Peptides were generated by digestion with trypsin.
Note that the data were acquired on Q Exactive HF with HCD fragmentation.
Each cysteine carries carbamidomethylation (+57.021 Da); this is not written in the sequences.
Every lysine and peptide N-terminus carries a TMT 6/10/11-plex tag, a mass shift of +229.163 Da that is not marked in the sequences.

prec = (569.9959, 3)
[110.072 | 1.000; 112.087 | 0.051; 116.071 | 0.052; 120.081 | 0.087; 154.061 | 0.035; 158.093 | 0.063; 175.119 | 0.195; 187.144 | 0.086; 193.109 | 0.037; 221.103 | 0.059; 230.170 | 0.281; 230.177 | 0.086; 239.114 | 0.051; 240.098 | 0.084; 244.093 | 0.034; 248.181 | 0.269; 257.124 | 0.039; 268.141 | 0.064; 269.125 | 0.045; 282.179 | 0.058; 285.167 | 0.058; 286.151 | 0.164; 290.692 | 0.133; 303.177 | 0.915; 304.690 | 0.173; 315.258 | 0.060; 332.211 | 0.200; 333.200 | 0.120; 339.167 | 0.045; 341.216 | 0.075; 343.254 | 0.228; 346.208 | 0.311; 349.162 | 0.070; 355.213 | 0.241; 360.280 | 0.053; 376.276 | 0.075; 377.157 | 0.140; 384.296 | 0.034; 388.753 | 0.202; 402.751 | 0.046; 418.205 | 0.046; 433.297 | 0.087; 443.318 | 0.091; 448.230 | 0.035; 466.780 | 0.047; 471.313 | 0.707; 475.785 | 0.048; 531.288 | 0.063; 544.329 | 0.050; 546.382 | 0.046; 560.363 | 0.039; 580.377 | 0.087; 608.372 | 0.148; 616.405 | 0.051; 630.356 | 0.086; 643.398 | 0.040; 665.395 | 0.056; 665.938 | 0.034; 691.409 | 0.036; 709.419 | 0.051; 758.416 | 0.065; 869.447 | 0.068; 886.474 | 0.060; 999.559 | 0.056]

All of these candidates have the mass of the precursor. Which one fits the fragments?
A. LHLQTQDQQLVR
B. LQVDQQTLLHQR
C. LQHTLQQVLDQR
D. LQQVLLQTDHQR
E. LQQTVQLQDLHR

Pick C, LQHTLQQVLDQR.

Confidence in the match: 99%
Annotation: 110.072 imm H, 303.177 y2, 471.313 b2, 346.208 b4-H2O^2, 230.170 tag ion, 355.213 b4^2, 343.254 b1, 175.119 y1, 304.690 b3^2, 286.151 y2-NH3, 608.372 b3, 443.318 a2, 580.377 a3, 630.356 y5, 341.216 int(QVL), 869.447 y7-NH3, 758.416 y6, 531.288 y4, 158.093 y1-NH3, 886.474 y7, 315.258 a1, 221.103 int(HT-H2O), 285.167 y2-H2O, 999.559 y8, 709.419 b4, 239.114 int(HT), 112.087 imm R-NH3, 475.785 b6^2, 466.780 b6-H2O^2, 418.205 y3, 402.751 b5-H2O^2, 257.124 int(QQ), 691.409 b4-H2O, 244.093 int(DQ)